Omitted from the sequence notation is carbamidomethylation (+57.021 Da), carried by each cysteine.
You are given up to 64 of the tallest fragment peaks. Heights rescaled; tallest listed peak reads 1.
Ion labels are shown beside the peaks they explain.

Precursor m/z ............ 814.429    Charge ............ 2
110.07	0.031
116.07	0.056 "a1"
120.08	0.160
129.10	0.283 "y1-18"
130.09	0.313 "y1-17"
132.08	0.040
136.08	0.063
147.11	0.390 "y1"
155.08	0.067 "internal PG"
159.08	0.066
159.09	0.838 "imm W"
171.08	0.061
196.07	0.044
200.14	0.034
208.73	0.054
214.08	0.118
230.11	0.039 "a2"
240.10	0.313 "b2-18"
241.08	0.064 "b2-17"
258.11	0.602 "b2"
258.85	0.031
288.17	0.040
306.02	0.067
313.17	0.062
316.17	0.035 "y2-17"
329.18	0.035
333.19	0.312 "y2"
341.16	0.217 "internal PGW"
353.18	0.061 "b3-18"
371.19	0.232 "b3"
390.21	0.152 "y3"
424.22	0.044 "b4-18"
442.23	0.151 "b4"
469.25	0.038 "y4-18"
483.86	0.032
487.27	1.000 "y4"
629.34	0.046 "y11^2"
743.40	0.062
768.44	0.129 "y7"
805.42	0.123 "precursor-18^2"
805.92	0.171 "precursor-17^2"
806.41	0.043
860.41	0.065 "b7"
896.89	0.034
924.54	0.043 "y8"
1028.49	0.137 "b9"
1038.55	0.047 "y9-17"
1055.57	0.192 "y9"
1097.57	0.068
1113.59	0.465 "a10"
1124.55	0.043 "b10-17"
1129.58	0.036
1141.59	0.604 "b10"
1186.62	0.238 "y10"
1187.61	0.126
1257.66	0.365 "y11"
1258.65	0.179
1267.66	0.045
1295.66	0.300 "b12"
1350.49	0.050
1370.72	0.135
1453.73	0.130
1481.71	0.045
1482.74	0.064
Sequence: (ac)-TNLAMMRPALPGWK
Est. probability: 0.75
Measured neutral mass: 1626.843 Da

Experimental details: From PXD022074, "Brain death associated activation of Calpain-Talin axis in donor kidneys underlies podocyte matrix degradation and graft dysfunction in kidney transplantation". Sample: Homo sapiens. Sample details: run type: fraction series; material: kidney cortex biopsy, pooled; fraction: gel slice 11. Protein cleavage by trypsin. Instrument | Q Exactive HF.